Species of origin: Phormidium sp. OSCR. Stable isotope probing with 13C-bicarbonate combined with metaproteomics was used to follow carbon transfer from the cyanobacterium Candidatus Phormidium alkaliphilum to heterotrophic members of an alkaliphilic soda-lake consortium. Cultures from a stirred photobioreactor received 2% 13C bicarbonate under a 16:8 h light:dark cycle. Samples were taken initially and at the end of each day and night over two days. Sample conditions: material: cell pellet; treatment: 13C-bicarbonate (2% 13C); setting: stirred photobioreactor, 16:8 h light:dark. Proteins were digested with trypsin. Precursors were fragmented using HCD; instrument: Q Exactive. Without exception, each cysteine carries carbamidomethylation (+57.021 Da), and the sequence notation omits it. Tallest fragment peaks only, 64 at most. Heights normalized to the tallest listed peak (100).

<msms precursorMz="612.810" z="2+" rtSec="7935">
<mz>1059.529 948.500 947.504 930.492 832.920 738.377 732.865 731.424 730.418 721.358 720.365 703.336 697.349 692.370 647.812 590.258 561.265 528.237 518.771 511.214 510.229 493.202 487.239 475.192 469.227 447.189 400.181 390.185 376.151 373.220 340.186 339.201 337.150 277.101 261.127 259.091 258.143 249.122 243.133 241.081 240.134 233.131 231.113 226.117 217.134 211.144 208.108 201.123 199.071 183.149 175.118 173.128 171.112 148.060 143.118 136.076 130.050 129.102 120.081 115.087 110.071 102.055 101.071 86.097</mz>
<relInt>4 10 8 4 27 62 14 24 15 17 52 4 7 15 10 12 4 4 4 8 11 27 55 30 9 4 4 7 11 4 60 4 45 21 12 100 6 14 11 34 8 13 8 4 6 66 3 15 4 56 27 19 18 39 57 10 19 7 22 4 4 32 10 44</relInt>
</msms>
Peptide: QPQSSPLPLEE
Est. probability: 99%
PTMs: none
Molecular formula: C53H85N13O20
Calculated mass: 1223.6034 Da
Matched intensity: 60%
Bonds covered: 6 of 10
Neutral mass: 1223.605 Da
Order taken from the database: Q1-P2, Q3-S5, P6-L7
Fragment ions: y2-H2O = 259.091 | internal PL = 211.144 | b7 = 738.377 | internal PLE = 340.186 | internal PL-CO = 183.149 | y4 = 487.239 | b7-H2O = 720.365 | b3-NH3 = 337.150 | immonium L/I = 86.097 | y1 = 148.060 | immonium E = 102.055 | y2 = 277.101 | y1-H2O = 130.050 | b7-NH3 = 721.358 | b5-H2O = 510.229 | internal LE = 243.133 | b9 = 948.500 | a1 = 101.071 | y4-H2O = 469.227 | b5-NH3 = 511.214 | y3 = 390.185 | internal PQSS = 400.181 | b2 = 226.117 | b5 = 528.237 | b10-H2O = 1059.529 | b9-H2O = 930.492 | b2-H2O = 208.108